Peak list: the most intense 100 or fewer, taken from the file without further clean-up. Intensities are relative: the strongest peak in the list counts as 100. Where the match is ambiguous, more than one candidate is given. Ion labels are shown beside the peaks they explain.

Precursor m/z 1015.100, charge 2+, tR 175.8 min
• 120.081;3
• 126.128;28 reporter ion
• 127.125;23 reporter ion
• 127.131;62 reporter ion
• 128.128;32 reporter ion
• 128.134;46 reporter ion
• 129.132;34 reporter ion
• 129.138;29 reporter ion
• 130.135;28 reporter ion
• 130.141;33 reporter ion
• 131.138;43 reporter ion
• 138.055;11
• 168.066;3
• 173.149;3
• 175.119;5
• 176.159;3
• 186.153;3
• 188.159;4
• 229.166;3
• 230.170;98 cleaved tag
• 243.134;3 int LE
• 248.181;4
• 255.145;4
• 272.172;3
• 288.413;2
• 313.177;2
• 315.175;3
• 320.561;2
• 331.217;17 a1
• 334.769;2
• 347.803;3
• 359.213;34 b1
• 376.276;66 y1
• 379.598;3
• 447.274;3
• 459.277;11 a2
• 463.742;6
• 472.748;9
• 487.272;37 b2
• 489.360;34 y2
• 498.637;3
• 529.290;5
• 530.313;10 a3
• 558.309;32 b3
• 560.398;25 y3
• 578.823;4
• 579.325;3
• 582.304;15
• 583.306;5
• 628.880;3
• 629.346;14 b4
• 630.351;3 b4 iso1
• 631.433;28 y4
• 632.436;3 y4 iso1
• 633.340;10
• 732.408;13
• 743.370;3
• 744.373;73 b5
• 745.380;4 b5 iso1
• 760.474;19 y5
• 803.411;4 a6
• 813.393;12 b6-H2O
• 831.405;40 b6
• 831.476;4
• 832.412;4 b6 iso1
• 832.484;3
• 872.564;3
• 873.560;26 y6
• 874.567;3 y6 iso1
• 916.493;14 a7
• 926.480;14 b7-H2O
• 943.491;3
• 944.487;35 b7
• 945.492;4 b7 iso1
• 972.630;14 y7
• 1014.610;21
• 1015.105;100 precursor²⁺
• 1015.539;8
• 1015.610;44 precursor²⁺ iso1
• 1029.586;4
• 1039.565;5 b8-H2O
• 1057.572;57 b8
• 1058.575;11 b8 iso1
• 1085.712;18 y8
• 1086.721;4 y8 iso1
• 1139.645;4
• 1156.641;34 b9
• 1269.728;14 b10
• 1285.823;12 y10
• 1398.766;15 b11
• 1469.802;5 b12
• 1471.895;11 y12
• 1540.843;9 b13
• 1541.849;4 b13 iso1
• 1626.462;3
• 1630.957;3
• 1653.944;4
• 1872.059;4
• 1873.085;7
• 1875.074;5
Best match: [+229.1629]-EQAADSILVLEAALK[+229.1629] (secure, 99%)
Elemental formula: C85[13C]8H159N19[15N]2O28
Calculated monoisotopic mass: 2028.1873 Da
Matched intensity: 86%

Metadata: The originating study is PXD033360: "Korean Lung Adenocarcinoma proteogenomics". This one is from Homo sapiens. Conditions of this sample: material: lung tissue; clinical group: never-smoker lung adenocarcinoma without EGFR or ALK alteration; extract: tryptic peptides, high-pH reversed-phase fraction, global proteome; fraction: 14. Enzyme: trypsin. Spectra were acquired by HCD fragmentation; the instrument was Q Exactive.